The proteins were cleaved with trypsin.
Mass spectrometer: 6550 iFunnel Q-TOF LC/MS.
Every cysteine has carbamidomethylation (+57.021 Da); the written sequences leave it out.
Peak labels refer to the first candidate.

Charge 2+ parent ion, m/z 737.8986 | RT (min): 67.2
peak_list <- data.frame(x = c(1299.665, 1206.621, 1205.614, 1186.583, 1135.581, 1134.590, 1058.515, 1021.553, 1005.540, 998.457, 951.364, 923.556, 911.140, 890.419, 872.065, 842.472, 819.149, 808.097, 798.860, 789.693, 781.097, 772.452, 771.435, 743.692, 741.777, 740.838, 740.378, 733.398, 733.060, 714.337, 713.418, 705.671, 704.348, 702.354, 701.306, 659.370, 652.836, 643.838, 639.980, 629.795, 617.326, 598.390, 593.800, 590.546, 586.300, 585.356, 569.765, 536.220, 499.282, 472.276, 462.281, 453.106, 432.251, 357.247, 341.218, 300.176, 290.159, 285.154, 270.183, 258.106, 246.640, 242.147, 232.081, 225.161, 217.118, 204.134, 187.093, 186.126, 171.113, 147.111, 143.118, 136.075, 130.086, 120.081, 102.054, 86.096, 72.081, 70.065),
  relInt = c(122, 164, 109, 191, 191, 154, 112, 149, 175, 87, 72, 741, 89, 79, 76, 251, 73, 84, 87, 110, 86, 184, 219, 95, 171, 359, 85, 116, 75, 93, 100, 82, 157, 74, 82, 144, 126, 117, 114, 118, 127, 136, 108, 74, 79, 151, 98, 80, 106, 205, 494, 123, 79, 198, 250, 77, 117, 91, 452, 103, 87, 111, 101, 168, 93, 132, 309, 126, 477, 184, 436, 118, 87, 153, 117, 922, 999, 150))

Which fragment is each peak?
147.111: y1 +K
357.247: y3 +PL
472.276: y4 +D
585.356: y5 +L
771.435: y6 +W
842.472: y7 +A
1005.540: y8 +Y
1134.590: y9 +E
1205.614: y10 +A
652.836: y11²⁺ +V
171.113: b2 +GL
270.183: b3 +V
341.218: b4 +A
704.348: b7 +EYA
890.419: b8 +W
130.086: y1-NH3
643.838: y11-H2O²⁺
143.118: a2
70.065: P immonium
72.081: V immonium
86.096: L/I immonium
102.054: E immonium
136.075: Y immonium

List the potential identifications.
  GLVAEYAWLDPLK (99%)

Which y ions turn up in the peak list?
y1, y3, y4, y5, y6, y7, y8, y9, y10 and y11.

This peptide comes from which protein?
Glycerophosphodiester phosphodiesterase (ICN73_14945, A0A7L9GA46), residues 159 to 171 (other genes whose proteins hold it: 1).

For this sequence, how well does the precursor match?
m/z calculated: 737.9007. Resulting error: -2.8 ppm.